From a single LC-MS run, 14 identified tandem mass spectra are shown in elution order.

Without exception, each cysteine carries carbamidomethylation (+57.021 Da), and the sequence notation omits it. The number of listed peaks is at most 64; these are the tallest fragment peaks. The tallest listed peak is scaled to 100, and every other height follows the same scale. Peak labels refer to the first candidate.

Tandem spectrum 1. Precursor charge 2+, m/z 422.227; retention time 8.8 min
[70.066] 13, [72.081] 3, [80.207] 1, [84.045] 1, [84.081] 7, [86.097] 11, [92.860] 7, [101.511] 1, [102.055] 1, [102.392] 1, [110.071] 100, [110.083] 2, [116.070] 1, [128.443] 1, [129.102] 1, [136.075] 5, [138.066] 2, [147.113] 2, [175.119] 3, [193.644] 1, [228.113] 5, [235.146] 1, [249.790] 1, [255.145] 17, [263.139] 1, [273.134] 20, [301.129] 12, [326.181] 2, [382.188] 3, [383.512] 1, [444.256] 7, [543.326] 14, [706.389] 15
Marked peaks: Imm-P at 70.066 | Imm-V at 72.081 | Imm-H at 110.071 | Imm-Y at 136.075 | y1 at 175.119 | internal YV-CO at 235.146 | y2-NH3 at 255.145 | internal YV at 263.139 | a2 at 273.134 | b2 at 301.129 | y3-NH3 at 326.181 | b3-H2O at 382.188 | y4 at 444.256 | y5 at 543.326 | y6 at 706.389
Interpretation: HYVTAPR
Est. probability: 95%
Could also be: nothing close

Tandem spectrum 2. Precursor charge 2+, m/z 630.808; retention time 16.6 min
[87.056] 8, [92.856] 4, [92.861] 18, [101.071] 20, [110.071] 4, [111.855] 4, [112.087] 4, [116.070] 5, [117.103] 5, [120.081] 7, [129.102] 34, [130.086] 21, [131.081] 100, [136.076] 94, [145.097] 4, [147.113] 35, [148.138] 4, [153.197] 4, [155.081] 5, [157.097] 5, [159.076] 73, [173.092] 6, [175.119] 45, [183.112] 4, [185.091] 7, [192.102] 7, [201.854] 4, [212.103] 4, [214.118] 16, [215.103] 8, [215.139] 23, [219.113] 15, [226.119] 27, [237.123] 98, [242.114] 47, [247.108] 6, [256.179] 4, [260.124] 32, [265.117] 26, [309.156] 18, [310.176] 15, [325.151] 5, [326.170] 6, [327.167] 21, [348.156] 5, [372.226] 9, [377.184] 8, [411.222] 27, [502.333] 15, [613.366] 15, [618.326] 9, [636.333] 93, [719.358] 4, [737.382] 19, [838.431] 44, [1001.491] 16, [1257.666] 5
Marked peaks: Imm-Q at 101.071 | y1-H2O at 129.102 | y1-NH3 at 130.086 | a2 at 131.081 | Imm-Y at 136.076 | internal AT-CO at 145.097 | y1 at 147.113 | internal AT-H2O at 155.081 | b2 at 159.076 | internal AT at 173.092 | internal PQ at 226.119 | internal TY-CO at 237.123 | b3-H2O at 242.114 | internal TY-H2O at 247.108 | b3 at 260.124 | internal TY at 265.117 | internal TPQ-H2O at 309.156 | y2 at 310.176 | internal TPQ at 327.167 | y3 at 411.222 | y5-H2O at 618.326 | y5 at 636.333 | y6 at 737.382 | y7 at 838.431 | y8 at 1001.491
Interpretation: SATYTTPQTYK
Est. probability: 99%
Could also be: nothing close

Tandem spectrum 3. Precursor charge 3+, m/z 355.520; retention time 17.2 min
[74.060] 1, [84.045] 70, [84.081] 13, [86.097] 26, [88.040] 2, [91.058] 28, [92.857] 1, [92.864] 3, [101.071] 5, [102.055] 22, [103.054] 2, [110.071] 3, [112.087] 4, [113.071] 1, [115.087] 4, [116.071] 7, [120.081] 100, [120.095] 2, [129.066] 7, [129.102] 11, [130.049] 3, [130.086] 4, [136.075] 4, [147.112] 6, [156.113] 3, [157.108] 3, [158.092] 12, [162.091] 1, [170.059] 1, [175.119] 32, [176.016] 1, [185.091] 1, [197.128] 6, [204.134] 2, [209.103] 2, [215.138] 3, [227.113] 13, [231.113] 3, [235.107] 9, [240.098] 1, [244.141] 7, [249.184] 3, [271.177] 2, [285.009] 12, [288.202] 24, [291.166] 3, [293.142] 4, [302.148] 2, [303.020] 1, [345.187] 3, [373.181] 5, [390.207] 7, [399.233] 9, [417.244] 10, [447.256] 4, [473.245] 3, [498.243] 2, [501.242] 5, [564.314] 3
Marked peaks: Imm-E-H2O at 84.045 | Imm-L/I at 86.097 | Imm-Q at 101.071 | Imm-E at 102.055 | Imm-R-NH3 at 112.087 | Imm-F at 120.081 | y1-H2O at 157.108 | y1-NH3 at 158.092 | y1 at 175.119 | b2-NH3 at 227.113 | b2 at 244.141 | y2-NH3 at 271.177 | y2 at 288.202 | a3 at 345.187 | b3 at 373.181 | y3-H2O at 399.233 | y3 at 417.244 | a4 at 473.245 | b4 at 501.242 | y4 at 564.314
Interpretation: SREQFEIR
Est. probability: 99%
Could also be: nothing close

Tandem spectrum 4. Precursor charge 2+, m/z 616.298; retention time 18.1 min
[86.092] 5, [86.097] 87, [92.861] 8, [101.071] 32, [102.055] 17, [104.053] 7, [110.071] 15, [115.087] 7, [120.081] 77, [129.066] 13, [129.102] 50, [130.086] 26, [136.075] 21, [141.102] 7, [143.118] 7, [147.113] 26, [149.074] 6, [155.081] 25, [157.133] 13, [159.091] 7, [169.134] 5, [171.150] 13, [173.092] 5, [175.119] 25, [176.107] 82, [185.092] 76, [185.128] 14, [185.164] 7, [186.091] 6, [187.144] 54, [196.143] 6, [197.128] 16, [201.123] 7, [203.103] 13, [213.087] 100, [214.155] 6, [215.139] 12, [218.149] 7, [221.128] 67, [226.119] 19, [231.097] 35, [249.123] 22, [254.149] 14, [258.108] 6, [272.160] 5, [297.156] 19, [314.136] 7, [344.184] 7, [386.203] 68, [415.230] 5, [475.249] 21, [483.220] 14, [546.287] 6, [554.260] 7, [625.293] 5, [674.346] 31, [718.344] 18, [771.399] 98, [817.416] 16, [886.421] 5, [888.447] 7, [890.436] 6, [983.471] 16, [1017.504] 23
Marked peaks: Imm-E at 102.055 | Imm-F at 120.081 | y1-H2O at 129.102 | y1-NH3 at 130.086 | y1 at 147.113 | y2-NH3 at 201.123 | y2 at 218.149 | a2 at 221.128 | internal PGA at 226.119 | b2 at 249.123 | internal AGE at 258.108 | y3-NH3 at 272.160 | internal PGAA at 297.156 | internal TPD at 314.136 | y9++ at 386.203 | y5 at 475.249 | internal PGAAGE at 483.220 | y6 at 546.287 | y8 at 674.346 | y9 at 771.399 | y10 at 886.421 | y11 at 983.471
Interpretation: FTPDPGAAGEAAK
Est. probability: 99%
Could also be: nothing close

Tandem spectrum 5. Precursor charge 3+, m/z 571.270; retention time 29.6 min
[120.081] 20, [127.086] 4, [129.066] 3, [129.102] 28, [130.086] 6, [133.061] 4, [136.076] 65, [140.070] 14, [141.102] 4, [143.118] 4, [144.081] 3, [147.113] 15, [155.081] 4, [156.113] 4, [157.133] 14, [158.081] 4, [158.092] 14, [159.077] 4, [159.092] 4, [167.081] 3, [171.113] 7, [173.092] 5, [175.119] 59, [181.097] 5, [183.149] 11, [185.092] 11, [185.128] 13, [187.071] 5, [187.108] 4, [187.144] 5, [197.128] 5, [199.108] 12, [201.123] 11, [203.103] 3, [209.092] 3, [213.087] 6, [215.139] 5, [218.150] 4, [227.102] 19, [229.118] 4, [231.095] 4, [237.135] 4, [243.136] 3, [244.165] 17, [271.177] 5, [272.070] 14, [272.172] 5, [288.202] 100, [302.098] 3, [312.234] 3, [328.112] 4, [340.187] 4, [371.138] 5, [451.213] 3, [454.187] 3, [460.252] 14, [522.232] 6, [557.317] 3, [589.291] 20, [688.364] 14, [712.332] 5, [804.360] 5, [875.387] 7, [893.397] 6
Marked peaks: Imm-Y at 136.076 | y1-NH3 at 158.092 | internal EG-CO at 159.077 | y1 at 175.119 | internal EG at 187.071 | internal TI-CO at 187.144 | internal TI-H2O at 197.128 | internal ID-CO at 201.123 | a2 at 203.103 | b2-H2O at 213.087 | internal TI at 215.139 | internal ID at 229.118 | b2 at 231.095 | y2-NH3 at 271.177 | y2 at 288.202 | internal EGD at 302.098 | y4 at 460.252 | y5 at 589.291 | y6 at 688.364 | b6-H2O at 712.332 | b7-H2O at 875.387 | b7 at 893.397
Interpretation: ETIDRDYMVEGDLR
Est. probability: 99%
Could also be: nothing close

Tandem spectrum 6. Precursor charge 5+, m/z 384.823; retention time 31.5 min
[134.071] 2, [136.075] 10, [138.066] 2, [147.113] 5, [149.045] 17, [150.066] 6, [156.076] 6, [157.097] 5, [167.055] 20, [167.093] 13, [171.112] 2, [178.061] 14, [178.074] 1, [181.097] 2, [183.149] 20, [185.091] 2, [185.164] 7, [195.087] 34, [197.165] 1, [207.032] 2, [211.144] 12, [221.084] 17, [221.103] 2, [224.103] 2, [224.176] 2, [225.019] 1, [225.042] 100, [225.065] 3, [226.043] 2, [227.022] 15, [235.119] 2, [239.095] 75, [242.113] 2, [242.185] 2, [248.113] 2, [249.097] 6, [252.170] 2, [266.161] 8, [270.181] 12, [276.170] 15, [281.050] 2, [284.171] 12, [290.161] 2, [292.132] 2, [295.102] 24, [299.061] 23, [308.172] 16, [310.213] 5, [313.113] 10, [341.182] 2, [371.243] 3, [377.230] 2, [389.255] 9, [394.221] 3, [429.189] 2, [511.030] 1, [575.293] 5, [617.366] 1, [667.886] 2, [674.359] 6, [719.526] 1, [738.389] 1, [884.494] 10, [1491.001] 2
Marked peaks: Imm-Y at 136.075 | y1 at 147.113 | y2-H2O at 266.161 | b2 at 276.170 | y2 at 284.171 | b3-H2O at 371.243 | b3 at 389.255 | y6++ at 394.221 | y4 at 575.293 | y5 at 674.359 | y7 at 884.494
Interpretation: FKLPSGVIGHPIVYQHK
Est. probability: 90%
Could also be: nothing close

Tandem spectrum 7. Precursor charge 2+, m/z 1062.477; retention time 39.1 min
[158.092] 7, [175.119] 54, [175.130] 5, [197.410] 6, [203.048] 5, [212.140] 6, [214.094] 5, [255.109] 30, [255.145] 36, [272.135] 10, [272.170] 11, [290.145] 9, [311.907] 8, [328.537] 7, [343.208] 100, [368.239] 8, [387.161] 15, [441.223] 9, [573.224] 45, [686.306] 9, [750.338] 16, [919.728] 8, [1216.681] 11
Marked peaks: y1-NH3 at 158.092 | y1 at 175.119 | b2-NH3 at 255.109 | y2-NH3 at 255.145 | b2 at 272.135 | y2 at 272.170 | y3 at 343.208 | b3 at 387.161 | b5 at 573.224 | b6 at 686.306 | y6 at 750.338
Interpretation: DRDADLPETFVDYEDAPR
Est. probability: 90%
Could also be: nothing close

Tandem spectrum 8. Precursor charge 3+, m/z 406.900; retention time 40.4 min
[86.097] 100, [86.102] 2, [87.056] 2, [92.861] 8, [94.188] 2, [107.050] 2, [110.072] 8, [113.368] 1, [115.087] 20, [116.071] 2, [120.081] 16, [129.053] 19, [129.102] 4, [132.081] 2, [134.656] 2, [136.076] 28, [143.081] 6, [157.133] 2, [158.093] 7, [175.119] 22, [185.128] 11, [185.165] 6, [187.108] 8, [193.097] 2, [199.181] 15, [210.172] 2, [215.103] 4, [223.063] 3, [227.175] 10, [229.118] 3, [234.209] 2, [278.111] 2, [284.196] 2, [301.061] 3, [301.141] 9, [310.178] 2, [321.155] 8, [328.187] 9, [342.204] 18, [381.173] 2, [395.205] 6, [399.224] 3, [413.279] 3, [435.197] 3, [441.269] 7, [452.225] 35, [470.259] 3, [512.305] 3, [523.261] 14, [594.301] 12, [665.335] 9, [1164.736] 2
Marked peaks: Imm-L/I at 86.097 | internal AA-CO at 115.087 | Imm-Y at 136.076 | internal AA at 143.081 | internal IA-CO at 157.133 | y1-NH3 at 158.093 | y1 at 175.119 | internal IA at 185.128 | internal DV-CO at 187.108 | a2 at 199.181 | internal DV at 215.103 | b2 at 227.175 | internal LD at 229.118 | internal GGY at 278.111 | internal VIA at 284.196 | y2-NH3 at 321.155 | internal LDV at 328.187 | b3 at 342.204 | y3 at 395.205 | internal DVIA at 399.224 | a4 at 413.279 | y4-NH3 at 435.197 | b4 at 441.269 | y4 at 452.225 | y5 at 523.261 | y6 at 594.301 | y7 at 665.335
Interpretation: ILDVIAAAGGYR
Est. probability: 99%
Could also be: nothing close

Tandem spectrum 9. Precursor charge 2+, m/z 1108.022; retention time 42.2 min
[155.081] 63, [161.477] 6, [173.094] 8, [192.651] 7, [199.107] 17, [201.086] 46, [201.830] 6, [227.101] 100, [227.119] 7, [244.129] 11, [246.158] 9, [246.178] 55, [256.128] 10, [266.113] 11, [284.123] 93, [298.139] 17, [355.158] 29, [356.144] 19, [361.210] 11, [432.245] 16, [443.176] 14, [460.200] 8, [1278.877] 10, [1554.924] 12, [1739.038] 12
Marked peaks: b2 at 155.081 | internal PE-CO at 199.107 | internal EA at 201.086 | internal PE at 227.101 | y2 at 246.178 | a3 at 256.128 | b3-H2O at 266.113 | b3 at 284.123 | internal PEA at 298.139 | b4 at 355.158 | internal PEE at 356.144 | y3 at 361.210 | y4 at 432.245 | internal PEES at 443.176
Interpretation: GPEAPEESLMLTGDENIADVK
Est. probability: 90%
Could also be: nothing close

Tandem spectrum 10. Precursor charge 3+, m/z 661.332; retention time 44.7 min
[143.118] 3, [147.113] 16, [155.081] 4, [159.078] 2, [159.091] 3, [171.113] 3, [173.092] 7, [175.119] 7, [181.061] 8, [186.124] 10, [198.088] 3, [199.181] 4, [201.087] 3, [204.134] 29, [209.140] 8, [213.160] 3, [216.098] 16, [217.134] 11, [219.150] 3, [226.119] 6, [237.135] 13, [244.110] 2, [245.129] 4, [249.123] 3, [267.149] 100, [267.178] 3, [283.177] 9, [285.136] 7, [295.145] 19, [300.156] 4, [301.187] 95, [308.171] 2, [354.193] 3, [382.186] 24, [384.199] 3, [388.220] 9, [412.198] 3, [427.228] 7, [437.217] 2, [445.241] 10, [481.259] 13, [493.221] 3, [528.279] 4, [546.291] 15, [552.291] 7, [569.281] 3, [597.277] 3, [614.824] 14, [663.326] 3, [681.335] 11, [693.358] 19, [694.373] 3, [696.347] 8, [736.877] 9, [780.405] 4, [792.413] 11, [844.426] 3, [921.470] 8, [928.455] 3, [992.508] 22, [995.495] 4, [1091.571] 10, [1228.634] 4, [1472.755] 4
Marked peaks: internal VA-CO at 143.118 | y1 at 147.113 | internal PG at 155.081 | internal TG at 159.078 | internal VA at 171.113 | internal AE-CO at 173.092 | y2-H2O at 186.124 | internal SQ-H2O at 198.088 | internal AE at 201.087 | y2 at 204.134 | internal HV-CO at 209.140 | internal SQ at 216.098 | internal PF-CO at 217.134 | internal QP at 226.119 | internal HV at 237.135 | internal PF at 245.129 | internal FT at 249.123 | a2 at 267.149 | y3-H2O at 283.177 | internal FH at 285.136 | b2 at 295.145 | internal VAE at 300.156 | y3 at 301.187 | internal HVA at 308.171 | internal PFH at 382.186 | y4 at 388.220 | y5-H2O at 427.228 | internal HVAE at 437.217 | y5 at 445.241 | internal PFHV at 481.259 | y6-H2O at 528.279 | y6 at 546.291 | internal PFHVA at 552.291 | y12++ at 614.824 | internal PFHVAE at 681.335 | y7 at 693.358 | y14++ at 736.877 | y16++ at 844.426 | y9 at 921.470 | y10 at 992.508 | y11 at 1091.571 | y12 at 1228.634 | y14 at 1472.755
Interpretation: FFSQPFHVAEVFTGSPGK
Est. probability: 99%
Could also be: nothing close

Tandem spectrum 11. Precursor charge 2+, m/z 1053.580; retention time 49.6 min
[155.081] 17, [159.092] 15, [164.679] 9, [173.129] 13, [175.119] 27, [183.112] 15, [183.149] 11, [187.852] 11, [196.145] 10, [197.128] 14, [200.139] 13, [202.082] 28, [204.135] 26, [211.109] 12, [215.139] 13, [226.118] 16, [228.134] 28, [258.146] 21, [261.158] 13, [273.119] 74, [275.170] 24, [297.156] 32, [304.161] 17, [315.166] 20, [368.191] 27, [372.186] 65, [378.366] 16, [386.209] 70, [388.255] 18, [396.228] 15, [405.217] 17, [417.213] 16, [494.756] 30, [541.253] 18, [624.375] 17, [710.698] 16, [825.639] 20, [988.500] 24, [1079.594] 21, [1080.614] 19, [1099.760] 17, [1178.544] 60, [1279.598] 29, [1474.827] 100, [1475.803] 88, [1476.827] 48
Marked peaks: a2 at 200.139 | y2 at 204.135 | b2-NH3 at 211.109 | b2 at 228.134 | y3-NH3 at 258.146 | internal NSA at 273.119 | y3 at 275.170 | b3-H2O at 297.156 | b3 at 315.166 | b4-H2O at 368.191 | internal NSAV at 372.186 | b4 at 386.209 | y4 at 388.255 | y6 at 624.375 | y11 at 1079.594 | y15 at 1474.827
Interpretation: INSAVFPGLQGGPLMHVIAGK
Est. probability: 90%
Could also be: nothing close

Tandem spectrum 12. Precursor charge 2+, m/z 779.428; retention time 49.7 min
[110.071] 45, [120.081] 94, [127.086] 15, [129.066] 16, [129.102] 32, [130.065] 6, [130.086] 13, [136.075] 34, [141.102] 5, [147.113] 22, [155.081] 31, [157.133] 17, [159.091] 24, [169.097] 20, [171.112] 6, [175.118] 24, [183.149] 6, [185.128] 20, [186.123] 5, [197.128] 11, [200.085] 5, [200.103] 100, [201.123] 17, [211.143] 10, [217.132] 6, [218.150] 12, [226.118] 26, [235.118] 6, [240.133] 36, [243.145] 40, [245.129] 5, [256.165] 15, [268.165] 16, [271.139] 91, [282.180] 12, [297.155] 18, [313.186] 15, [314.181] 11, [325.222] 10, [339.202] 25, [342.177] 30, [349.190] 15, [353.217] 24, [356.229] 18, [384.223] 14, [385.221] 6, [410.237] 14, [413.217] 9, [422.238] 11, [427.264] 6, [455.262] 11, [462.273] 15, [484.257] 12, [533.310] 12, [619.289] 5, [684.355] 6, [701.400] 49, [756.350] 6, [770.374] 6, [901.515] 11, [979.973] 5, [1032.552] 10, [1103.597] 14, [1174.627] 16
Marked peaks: b2 at 129.066 | y1-H2O at 129.102 | y1-NH3 at 130.086 | y1 at 147.113 | b3 at 200.103 | y2-NH3 at 201.123 | y2 at 218.150 | internal PAA at 240.133 | a4 at 243.145 | internal AAI at 256.165 | b4 at 271.139 | internal LPA at 282.180 | internal GAAI at 313.186 | y3 at 349.190 | internal LPAA at 353.217 | a5 at 356.229 | b5 at 384.223 | a6 at 427.264 | b6 at 455.262 | y4 at 462.273 | internal PAALM at 484.257 | y5 at 533.310 | y7 at 701.400 | y9 at 901.515 | y10 at 1032.552 | y11 at 1103.597 | y12 at 1174.627
Interpretation: AGAAIAAMSLPAALMAK
Est. probability: 99%
Could also be: nothing close

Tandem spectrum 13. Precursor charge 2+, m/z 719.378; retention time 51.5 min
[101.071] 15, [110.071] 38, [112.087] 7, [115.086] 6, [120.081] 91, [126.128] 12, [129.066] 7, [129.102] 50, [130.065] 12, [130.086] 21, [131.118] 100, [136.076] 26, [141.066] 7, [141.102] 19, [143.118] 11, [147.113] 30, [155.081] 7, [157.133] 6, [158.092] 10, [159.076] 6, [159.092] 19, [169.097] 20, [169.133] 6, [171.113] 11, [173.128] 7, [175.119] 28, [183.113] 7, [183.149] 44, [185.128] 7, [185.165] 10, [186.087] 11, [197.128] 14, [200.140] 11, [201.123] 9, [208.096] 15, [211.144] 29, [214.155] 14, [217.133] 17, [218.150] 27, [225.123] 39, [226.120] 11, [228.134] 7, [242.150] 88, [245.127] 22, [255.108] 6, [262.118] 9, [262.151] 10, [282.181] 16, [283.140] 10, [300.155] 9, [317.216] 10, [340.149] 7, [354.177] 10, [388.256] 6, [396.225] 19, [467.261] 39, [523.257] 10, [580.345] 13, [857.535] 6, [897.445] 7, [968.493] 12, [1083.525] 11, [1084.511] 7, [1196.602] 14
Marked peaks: Imm-Q at 101.071 | Imm-R-NH3 at 112.087 | Imm-F at 120.081 | y1-NH3 at 158.092 | y1 at 175.119 | a2 at 214.155 | b2-NH3 at 225.123 | b2 at 242.150 | y2-NH3 at 245.127 | y2 at 262.151 | internal LDA at 300.155 | y4 at 523.257 | y7 at 897.445 | y8 at 968.493 | y9 at 1083.525 | y10 at 1196.602
Interpretation: IQLDAFNIFNSR
Est. probability: 99%
Could also be: nothing close

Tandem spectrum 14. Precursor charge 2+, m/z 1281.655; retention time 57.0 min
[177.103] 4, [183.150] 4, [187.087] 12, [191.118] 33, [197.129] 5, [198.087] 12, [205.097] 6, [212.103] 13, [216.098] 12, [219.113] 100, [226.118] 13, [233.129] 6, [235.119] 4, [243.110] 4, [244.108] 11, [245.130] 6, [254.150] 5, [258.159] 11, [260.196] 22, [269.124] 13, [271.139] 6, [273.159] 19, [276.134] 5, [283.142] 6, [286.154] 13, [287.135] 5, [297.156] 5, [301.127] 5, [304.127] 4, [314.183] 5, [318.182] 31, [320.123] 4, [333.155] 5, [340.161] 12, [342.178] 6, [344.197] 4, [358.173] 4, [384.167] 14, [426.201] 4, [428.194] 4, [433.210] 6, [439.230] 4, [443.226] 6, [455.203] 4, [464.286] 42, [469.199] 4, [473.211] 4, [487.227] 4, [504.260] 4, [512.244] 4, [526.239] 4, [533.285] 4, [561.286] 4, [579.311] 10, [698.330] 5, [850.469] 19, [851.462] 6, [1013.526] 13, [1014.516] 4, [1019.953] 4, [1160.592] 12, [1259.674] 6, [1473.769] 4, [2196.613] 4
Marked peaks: internal GF-CO at 177.103 | a2 at 191.118 | internal GGT-H2O at 198.087 | internal GF at 205.097 | internal GGT at 216.098 | b2 at 219.113 | internal AGN at 243.110 | internal WG at 244.108 | internal VW-CO at 258.159 | y2 at 260.196 | internal GNV at 271.139 | internal VW at 286.154 | internal GGTA at 287.135 | internal WGG at 301.127 | b3 at 318.182 | internal DGF at 320.123 | internal AGNV at 342.178 | internal LDGF at 433.210 | y4 at 464.286 | b4 at 504.260 | a5 at 533.285 | b5 at 561.286 | y5 at 579.311 | y8 at 850.469 | y16++ at 851.462 | y9 at 1013.526 | y10 at 1160.592 | y11 at 1259.674
Interpretation: FAVWGGTAATAGNVVFYGTLDGFIK
Est. probability: 99%
Could also be: nothing close

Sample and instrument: Experimental condition: organism: bioreactor microbial community (Methylocystis, Pseudoxanthomonas, Meiothermus); treatment: methane with selenate as electron acceptor. Protease for the digest: trypsin. Spectra were recorded on Q Exactive Plus using HCD fragmentation.